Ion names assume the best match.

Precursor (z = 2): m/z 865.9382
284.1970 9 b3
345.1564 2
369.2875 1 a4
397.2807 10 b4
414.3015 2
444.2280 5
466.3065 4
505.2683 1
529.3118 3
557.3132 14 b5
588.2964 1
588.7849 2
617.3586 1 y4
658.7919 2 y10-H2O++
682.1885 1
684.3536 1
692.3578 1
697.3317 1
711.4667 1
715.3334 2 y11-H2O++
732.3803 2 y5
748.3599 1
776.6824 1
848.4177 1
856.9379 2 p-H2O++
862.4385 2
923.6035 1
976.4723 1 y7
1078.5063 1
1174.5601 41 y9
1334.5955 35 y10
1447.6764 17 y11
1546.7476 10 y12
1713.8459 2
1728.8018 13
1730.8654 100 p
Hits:
#1 AIVIC(+57.02)PTDEDLK(+86.04)DR (highly likely)
PTMs: carbamidomethylation on C5 and hydroxyisobutyrylation on K12 | Formula: C73H123N19O27S | Monoisotopic mass: 1729.8557 Da | Precursor error: +3.6 ppm | Share of listed intensity explained: 84% | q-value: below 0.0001 | Measured neutral mass: 1729.862 Da

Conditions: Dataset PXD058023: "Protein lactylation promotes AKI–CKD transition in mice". Species: Mus musculus. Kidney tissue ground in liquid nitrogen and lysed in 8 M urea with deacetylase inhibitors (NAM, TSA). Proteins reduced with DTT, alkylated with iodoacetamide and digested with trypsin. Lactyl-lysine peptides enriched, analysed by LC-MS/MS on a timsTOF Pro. Sample details: material: kidney. Protein digestion was performed with trypsin. Measurements were performed with timsTOF Pro as the instrument. Fragment m/z values are singly charged equivalents where a charge could be assigned, and as recorded otherwise.